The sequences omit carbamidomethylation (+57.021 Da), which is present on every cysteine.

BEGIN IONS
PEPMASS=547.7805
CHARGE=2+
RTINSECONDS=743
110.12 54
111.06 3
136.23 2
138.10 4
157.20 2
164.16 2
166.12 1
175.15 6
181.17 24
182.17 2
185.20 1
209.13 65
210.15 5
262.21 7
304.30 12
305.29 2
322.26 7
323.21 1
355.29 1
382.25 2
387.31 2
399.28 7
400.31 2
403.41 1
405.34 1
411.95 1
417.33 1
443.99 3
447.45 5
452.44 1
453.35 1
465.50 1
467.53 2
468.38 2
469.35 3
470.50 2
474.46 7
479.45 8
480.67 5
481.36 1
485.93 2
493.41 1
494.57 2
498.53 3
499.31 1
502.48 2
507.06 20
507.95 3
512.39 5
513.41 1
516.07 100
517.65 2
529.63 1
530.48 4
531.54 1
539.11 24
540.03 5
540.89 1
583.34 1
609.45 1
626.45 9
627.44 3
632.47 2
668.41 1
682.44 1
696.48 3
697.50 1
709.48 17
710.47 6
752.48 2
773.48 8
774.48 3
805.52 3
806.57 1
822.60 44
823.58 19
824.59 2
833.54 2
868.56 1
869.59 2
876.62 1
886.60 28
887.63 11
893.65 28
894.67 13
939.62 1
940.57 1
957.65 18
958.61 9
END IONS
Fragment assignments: y1 (175.15), y2 (262.21), y3 (399.28), y4 (512.39), y5 (626.45), y6 (773.48), y6^2+ (387.31), y7 (886.60), y7^2+ (443.99), y8 (957.65), y8^2+ (479.45), b2 (209.13), b3 (322.26), b4 (469.35), b6 (696.48), b3-18 (304.30), a2 (181.17), a7 (805.52), p-18^2+ (539.11), y3 iso1 (400.31), y4 iso1 (513.41), y5 iso1 (627.44), b6 iso1 (697.50), y6 iso1 (774.48), y7 iso1 (887.63), y8 iso1 (958.61)
Peptide matches:
* HALM[Oxidation]NLHSR, 99%
Modified residues: oxidation on M4
Molecular formula: C45H75N17O13S
Precursor error: +1.2 ppm
Matched intensity: 40%
Protein match: RNA recognition motif-containing protein (TGME49_290660, S8F3H0)
Location: 69-77
Organism: Toxoplasma gondii
Neutral mass: 1093.546 Da
Stretches of unproven order: none

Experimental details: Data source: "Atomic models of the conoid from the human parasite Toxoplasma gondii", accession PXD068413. Taxonomy: Toxoplasma gondii. Cleavage enzyme: trypsin. The data come from Orbitrap Eclipse. Fragment masses are of low resolution, good to about 0.5 m/z.